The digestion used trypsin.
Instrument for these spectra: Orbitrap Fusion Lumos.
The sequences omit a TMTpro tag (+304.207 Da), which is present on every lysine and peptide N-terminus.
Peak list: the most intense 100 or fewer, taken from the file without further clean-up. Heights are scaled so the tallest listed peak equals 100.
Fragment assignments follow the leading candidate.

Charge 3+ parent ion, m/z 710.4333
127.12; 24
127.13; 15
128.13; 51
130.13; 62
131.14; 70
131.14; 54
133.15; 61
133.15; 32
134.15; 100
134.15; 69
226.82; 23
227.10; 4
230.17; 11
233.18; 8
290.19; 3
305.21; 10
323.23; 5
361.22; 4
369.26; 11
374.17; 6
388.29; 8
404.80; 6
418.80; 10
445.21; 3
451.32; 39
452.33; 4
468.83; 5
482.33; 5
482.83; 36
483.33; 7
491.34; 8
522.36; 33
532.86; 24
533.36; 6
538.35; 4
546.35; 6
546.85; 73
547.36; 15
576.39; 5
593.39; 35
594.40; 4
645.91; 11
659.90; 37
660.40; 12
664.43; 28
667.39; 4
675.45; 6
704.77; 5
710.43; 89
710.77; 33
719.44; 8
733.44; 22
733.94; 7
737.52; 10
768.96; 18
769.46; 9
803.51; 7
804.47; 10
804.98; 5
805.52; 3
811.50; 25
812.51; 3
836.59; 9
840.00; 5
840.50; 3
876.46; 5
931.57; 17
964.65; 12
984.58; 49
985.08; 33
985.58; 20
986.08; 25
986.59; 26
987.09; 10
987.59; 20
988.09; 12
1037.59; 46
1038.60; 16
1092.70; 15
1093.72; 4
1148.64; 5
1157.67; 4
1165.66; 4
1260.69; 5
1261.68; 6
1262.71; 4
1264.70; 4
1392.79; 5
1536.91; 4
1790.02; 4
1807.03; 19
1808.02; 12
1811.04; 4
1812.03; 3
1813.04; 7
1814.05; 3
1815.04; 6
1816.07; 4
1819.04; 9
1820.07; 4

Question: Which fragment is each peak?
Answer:
127.12 reporter
127.13 reporter
128.13 reporter
130.13 reporter
131.14 reporter
131.14 reporter
133.15 reporter
133.15 reporter
134.15 reporter
134.15 reporter
227.10 internal PE
305.21 intact tag
369.26 b1^2+
374.17 internal PEF
418.80 b2^2+
445.21 internal PEFA
451.32 y1
452.33 y1 isotope
482.83 b3^2+
483.33 b3^2+ isotope
522.36 y2
546.85 b4^2+
547.36 b4^2+ isotope
593.39 y3
594.40 y3 isotope
659.90 b6^2+
660.40 b6^2+ isotope
664.43 y4
704.77 precursor-NH3^3+
710.43 precursor^3+
710.77 precursor^3+ isotope
733.44 b7^2+
733.94 b7^2+ isotope
737.52 b1
768.96 b8^2+
769.46 b8^2+ isotope
804.47 b9^2+
804.98 b9^2+ isotope
811.50 y5
812.51 y5 isotope
836.59 b2
840.00 b10^2+
840.50 b10^2+ isotope
964.65 b3
1037.59 y7
1038.60 y7 isotope
1092.70 b4
1165.66 y8
1392.79 y10
1536.91 b8

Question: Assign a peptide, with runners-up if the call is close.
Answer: KVQQPEFAAAK
Conf.: 0.99
Runners-up: nothing close

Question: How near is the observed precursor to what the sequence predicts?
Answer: Calculation gives m/z 710.4348, hence an error of -2.1 ppm.

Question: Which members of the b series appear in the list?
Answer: b1, b2, b3, b4, b6, b7, b8, b9 and b10.

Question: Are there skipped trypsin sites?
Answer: 1 missed, following K1.